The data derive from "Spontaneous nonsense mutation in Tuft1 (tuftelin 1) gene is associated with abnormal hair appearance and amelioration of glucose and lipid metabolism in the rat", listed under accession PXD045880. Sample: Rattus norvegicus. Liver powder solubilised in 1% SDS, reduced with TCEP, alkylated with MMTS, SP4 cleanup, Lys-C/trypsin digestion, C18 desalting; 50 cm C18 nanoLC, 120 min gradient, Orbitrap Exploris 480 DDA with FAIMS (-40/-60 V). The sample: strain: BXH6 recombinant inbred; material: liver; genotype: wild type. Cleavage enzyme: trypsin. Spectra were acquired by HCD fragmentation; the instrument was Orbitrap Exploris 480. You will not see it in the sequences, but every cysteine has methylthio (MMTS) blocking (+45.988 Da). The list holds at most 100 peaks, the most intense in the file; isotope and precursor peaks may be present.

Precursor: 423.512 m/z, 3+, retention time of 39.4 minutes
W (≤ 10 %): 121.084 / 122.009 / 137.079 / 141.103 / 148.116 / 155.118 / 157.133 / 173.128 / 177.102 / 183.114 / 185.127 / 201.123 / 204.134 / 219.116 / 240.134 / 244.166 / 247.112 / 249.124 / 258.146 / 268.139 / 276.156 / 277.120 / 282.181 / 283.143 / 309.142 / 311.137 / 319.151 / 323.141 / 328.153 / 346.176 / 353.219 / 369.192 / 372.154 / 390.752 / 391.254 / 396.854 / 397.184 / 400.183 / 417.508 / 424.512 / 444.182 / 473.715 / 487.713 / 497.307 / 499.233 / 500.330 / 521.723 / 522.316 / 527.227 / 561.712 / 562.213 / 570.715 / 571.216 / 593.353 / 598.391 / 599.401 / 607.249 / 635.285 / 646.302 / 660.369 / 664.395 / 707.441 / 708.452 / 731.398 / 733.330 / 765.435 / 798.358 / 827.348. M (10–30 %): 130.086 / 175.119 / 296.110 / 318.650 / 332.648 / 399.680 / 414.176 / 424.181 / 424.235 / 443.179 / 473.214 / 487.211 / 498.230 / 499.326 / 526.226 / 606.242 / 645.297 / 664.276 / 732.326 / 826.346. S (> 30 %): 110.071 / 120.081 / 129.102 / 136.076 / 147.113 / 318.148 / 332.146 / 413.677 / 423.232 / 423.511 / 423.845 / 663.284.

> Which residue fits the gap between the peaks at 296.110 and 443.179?
The peaks are 147.069 apart, matching phenylalanine (F) with residue mass 147.068.

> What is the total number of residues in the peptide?
The peptide is 9 residues long.

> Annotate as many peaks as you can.
- H immonium, 110.071
- F immonium, 120.081
- F immonium isotope, 121.084
- y1-H2O, 129.102
- y1-NH3, 130.086
- Y immonium, 136.076
- Y immonium isotope, 137.079
- y1, 147.113
- y1 isotope, 148.116
- b2, 268.139
- int YF-CO, 283.143
- y2, 296.110
- int YF, 311.137
- b5-H2O++, 323.141
- b5++, 332.146
- b5++ isotope, 332.648
- a3, 369.192
- y5++, 372.154
- b3, 397.184
- b6++, 413.677
- b6++ isotope, 414.176
- parent-H2O+++, 417.508
- parent+++, 423.511
- parent+++ isotope, 423.845
- parent+++ 2nd isotope, 424.181
- parent+++ 3rd isotope, 424.512
- y3, 443.179
- y3 isotope, 444.182
- b7++, 487.211
- b7++ isotope, 487.713
- a4, 498.230
- a4 isotope, 499.233
- b4, 526.226
- b4 isotope, 527.227
- b8++, 561.712
- b8++ isotope, 562.213
- y4, 606.242
- y4 isotope, 607.249
- a5, 635.285
- b5, 663.284
- a6, 798.358
- b6, 826.346
- b6 isotope, 827.348

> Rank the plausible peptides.
[-17.0265]-QREEHYFCK
Confidence in the match: 99%
Also possible: none

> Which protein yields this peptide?
ADP-ribose glycohydrolase MACROD1 (Macrod1, Q8K4G6), residues 42 to 50; it is shared, with other genes numbering 1.

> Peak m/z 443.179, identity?
The annotation at m/z 443.179 is y3, which stands for the last 3 residues (FCK), charge 1+.

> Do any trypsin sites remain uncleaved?
1, located after R2.

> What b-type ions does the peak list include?
b2, b3, b4, b5, b6, b7 and b8.